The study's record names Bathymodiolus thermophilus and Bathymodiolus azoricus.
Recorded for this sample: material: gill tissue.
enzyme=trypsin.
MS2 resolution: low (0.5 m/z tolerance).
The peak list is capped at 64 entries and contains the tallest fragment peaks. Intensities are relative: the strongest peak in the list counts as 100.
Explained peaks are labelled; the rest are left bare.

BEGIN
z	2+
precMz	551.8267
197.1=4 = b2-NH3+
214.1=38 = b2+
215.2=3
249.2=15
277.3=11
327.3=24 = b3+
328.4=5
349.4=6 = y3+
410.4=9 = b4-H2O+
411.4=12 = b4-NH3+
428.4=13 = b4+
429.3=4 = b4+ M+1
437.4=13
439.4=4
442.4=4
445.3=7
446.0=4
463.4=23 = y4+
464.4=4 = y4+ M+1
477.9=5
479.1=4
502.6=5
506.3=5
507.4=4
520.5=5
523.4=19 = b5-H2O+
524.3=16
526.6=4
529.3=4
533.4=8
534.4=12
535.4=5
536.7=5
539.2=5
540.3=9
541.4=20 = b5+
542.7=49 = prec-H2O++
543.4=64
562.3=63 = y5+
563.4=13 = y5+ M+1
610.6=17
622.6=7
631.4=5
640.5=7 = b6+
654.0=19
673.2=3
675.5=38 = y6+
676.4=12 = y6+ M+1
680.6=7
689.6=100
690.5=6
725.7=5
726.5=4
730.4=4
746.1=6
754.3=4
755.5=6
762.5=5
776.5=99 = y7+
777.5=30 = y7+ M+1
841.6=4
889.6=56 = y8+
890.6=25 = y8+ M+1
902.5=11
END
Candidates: {"VNITIVNTTK": "99%"}
Formula: C48H87N13O16 | Neutral mass: 1101.639 Da